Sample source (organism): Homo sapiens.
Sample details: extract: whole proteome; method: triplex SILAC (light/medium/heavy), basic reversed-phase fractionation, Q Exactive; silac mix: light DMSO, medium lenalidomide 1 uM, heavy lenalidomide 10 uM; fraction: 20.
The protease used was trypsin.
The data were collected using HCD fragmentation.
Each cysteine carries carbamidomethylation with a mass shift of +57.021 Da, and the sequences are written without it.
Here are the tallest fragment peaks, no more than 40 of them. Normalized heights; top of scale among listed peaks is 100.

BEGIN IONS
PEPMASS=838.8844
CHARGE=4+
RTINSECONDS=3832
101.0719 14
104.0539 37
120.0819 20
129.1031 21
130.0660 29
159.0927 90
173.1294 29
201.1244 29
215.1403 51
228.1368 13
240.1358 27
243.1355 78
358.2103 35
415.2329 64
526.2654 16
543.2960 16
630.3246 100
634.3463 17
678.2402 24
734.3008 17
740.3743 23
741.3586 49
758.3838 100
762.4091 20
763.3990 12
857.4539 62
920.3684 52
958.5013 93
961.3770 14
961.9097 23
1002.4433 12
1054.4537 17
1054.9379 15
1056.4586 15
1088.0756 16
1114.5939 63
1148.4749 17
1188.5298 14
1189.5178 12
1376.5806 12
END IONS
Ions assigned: 101.0719 [imm. Q], 104.0539 [imm. M], 120.0819 [imm. F], 129.1031 [y1-H2O], 159.0927 [imm. W], 173.1294 [VT-CO internal], 201.1244 [VT internal], 215.1403 [a2], 228.1368 [VQ internal], 243.1355 [b2], 358.2103 [y4], 415.2329 [y5], 526.2654 [y6-NH3], 543.2960 [y6], 630.3246 [y7], 734.3008 [b6], 740.3743 [y8-H2O], 741.3586 [y8-NH3], 758.3838 [y8], 857.4539 [y9], 920.3684 [b8], 958.5013 [y10], 1054.4537 [b18++], 1114.5939 [y12], 1148.4749 [b20++]
Proposed sequence: IEFDNDADPTSESKEDQWMGVTVQSQGPGGK
P(correct): 90%
Alternatives: none found
Modified residues: none
Chemical formula: C141H214N38O55S
Protein: Integrin alpha-6 (ITGA6, P23229)
Position in protein: 97-127